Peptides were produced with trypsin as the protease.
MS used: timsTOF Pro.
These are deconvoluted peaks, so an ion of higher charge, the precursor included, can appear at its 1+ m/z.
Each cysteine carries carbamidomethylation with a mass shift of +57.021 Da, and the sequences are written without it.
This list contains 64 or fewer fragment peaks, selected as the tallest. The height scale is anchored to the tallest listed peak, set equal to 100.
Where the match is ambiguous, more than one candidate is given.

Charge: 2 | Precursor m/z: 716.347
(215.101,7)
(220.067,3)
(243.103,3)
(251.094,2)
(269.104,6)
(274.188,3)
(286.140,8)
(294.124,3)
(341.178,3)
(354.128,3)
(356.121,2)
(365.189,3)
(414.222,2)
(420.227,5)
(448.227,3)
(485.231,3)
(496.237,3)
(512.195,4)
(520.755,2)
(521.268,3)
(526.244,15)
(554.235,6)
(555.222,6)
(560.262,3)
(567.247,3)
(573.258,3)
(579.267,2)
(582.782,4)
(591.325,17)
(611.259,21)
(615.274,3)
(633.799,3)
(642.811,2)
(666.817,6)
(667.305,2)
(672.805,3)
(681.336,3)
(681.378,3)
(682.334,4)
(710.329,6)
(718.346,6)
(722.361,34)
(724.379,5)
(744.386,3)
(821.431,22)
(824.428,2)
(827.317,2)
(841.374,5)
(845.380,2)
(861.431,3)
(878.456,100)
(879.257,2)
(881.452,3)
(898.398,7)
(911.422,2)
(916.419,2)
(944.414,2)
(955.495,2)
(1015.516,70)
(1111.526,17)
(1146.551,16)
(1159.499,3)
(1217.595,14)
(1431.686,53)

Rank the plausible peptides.
#1 VDAMHGVMGPYVR - very strong

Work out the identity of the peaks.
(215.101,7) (b2)
(220.067,3) (none)
(243.103,3) (none)
(251.094,2) (none)
(269.104,6) (none)
(274.188,3) (y2)
(286.140,8) (b3)
(294.124,3) (none)
(341.178,3) (none)
(354.128,3) (none)
(356.121,2) (none)
(365.189,3) (none)
(414.222,2) (none)
(420.227,5) (y3-NH3)
(448.227,3) (none)
(485.231,3) (none)
(496.237,3) (none)
(512.195,4) (none)
(520.755,2) (none)
(521.268,3) (none)
(526.244,15) (a5)
(554.235,6) (b5)
(555.222,6) (none)
(560.262,3) (none)
(567.247,3) (none)
(573.258,3) (none)
(579.267,2) (none)
(582.782,4) (none)
(591.325,17) (y5)
(611.259,21) (b6)
(615.274,3) (none)
(633.799,3) (none)
(642.811,2) (none)
(666.817,6) (y12++)
(667.305,2) (none)
(672.805,3) (none)
(681.336,3) (none)
(681.378,3) (none)
(682.334,4) (a7)
(710.329,6) (b7)
(718.346,6) (none)
(722.361,34) (y6)
(724.379,5) (none)
(744.386,3) (none)
(821.431,22) (y7)
(824.428,2) (none)
(827.317,2) (none)
(841.374,5) (b8)
(845.380,2) (none)
(861.431,3) (y8-NH3)
(878.456,100) (y8)
(879.257,2) (none)
(881.452,3) (none)
(898.398,7) (b9)
(911.422,2) (none)
(916.419,2) (none)
(944.414,2) (none)
(955.495,2) (none)
(1015.516,70) (y9)
(1111.526,17) (none)
(1146.551,16) (y10)
(1159.499,3) (none)
(1217.595,14) (y11)
(1431.686,53) (prec)

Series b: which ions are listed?
b2, b3, b5, b6, b7, b8 and b9.

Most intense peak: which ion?
The peak at m/z 878.456 comes from y8, that is, the last 8 residues (GVMGPYVR), charge 1+.

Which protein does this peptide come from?
Phosphoglucomutase-like protein 5 (Pgm5, Q8BZF8), residues 227 to 239.

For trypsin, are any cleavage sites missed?
Zero.